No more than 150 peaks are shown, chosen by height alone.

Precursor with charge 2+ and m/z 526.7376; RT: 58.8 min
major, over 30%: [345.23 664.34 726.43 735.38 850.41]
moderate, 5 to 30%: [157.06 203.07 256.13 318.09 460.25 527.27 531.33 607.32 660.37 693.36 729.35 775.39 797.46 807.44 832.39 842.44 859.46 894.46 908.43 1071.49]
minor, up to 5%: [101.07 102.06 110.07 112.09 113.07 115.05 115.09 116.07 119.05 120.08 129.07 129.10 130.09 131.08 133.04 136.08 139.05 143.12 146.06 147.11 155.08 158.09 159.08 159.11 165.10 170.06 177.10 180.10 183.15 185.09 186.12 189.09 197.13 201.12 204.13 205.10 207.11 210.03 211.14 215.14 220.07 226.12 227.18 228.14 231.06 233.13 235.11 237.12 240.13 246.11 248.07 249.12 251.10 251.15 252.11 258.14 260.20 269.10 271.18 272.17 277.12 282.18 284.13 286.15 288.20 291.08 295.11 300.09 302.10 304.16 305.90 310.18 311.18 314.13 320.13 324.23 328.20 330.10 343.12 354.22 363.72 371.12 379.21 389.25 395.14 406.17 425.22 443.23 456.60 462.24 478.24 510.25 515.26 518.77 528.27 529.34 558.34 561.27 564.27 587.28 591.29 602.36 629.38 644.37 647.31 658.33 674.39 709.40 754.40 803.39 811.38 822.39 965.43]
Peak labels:
101.07: AG-CO internal
112.09: immonium R-NH3
120.08: immonium F
129.07: AG internal
158.09: y1-NH3
177.10: GF-CO internal
203.07: b2
205.10: GF internal
231.06: DD internal
271.18: y2-NH3
288.20: y2
300.09: b3-H2O
302.10: DDA internal
304.16: y5^2+
318.09: b3
320.13: GFD internal
328.20: y3-NH3
345.23: y3
371.12: b4-H2O
443.23: y4-NH3
460.25: y4
607.32: y5
647.31: y6-NH3
664.34: y6
735.38: y7
832.39: y8-H2O
850.41: y8
965.43: y9
Leading candidate: SDDAGFDGLR (confident)
Modified residues: none
Calculated monoisotopic mass: 1051.4571 Da
Precursor error: +3.4 ppm
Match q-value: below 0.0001
Protein's organism: Toxoplasma gondii
Precursor neutral mass: 1051.461 Da
Residues whose order the peaks leave open: L9-R10

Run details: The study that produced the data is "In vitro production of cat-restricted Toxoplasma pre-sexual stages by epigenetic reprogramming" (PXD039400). The study's record names Homo sapiens and Toxoplasma gondii RH. Sample conditions: strain: RH AP2XII-1 mAID / AP2XI-2 mAID; material: infected human foreskin fibroblast cells; genotype: AP2XII-1 and AP2XI-2 conditional double knockdown (auxin-inducible degron); treatment: indole-3-acetic acid (AP2 depletion); time: 48 h; medium: DMEM with 10% fetal bovine serum. enzyme=trypsin. Instrument used: Q Exactive HF.